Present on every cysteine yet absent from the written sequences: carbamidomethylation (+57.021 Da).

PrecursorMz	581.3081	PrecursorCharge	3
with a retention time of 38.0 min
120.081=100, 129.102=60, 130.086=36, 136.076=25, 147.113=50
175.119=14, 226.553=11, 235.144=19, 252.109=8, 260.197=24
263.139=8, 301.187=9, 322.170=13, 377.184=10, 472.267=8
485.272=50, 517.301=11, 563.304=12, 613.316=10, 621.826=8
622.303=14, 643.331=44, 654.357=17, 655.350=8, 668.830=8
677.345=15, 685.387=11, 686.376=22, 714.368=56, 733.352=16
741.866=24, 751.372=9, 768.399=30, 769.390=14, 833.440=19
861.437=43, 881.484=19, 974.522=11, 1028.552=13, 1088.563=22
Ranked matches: {"RPFANGAFLNHQEIK": "secure, 99%"}
Formula: C79H120N24O21
Theoretical neutral mass: 1740.9060 Da
Error: -2.0 ppm
Backbone bonds with an ion: 10 of 14
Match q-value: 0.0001
Order not shown by the fragments: R1-A4, N5-G6
Ions assigned: immonium F = 120.081; y1-H2O = 129.102; y1-NH3 = 130.086; y1 = 147.113; int(NH) = 252.109; y2 = 260.197; b6++ = 322.170; b4 = 472.267; y4 = 517.301; b11++ = 613.316; b6 = 643.331; y5 = 654.357; b12-NH3++ = 668.830; b12++ = 677.345; a7 = 686.376; b7 = 714.368; b13-NH3++ = 733.352; b13++ = 741.866; y6-NH3 = 751.372; y6 = 768.399; a8 = 833.440; b8 = 861.437; y7 = 881.484; b9 = 974.522; y8 = 1028.552; b10 = 1088.563

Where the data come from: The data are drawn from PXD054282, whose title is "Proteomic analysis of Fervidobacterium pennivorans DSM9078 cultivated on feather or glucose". Sample origin: Fervidobacterium pennivorans DSM 9078. Experimental condition: strain: DSM 9078; genome: CP003260. Digestion of the proteins employed trypsin. Run on Orbitrap Exploris 480.